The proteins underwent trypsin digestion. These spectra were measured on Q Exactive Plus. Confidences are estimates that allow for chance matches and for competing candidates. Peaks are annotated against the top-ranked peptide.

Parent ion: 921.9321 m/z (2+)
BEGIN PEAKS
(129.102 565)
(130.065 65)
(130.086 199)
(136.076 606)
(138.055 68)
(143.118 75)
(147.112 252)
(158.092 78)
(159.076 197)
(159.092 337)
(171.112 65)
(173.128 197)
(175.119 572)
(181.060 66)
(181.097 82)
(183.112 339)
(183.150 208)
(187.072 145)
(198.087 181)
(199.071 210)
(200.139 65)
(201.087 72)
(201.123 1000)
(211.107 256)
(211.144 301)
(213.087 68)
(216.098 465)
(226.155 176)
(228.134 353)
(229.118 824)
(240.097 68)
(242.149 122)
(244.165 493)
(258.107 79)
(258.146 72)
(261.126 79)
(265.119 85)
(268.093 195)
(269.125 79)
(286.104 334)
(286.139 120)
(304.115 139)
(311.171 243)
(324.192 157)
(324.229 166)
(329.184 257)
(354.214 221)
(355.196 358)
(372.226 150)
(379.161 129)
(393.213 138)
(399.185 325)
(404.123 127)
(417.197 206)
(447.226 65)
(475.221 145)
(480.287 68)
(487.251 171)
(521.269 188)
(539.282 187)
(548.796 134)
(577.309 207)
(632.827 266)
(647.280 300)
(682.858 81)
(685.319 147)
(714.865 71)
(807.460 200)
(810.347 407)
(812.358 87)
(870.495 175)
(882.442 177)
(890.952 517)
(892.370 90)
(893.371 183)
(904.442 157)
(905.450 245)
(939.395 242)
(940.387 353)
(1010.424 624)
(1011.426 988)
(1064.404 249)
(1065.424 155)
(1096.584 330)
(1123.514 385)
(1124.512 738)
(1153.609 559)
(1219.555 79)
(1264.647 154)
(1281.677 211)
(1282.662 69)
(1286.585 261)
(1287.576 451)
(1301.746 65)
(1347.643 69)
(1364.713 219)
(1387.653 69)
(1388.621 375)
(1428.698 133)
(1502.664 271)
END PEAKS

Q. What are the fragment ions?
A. {"y1 +K": 147.112, "y2 +P": 244.165, "y3 +Q": 372.226, "y4 +D": 487.251, "y5 +C(cam)": 647.280, "y6 +Y": 810.347, "y7 +E": 939.395, "y8 +A": 1010.424, "y9 +I": 1123.514, "y10 +Y": 1286.585, "b2 +EV": 229.118, "y1-H2O": 129.102, "y1-NH3": 130.086, "y2-H2O": 226.155, "y3-H2O": 354.214, "y3-NH3": 355.196, "b2-H2O": 211.107, "b3-H2O": 324.192, "b5-H2O": 539.282, "a2": 201.123, "internal LNT-H2O": 311.171, "internal LNT": 329.184, "internal NTY": 379.161, "internal C(cam)DQ": 404.123, "Imm-Y": 136.076}

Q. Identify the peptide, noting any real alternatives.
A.
1. EVLNTYIAEYC(cam)DQPK, 99%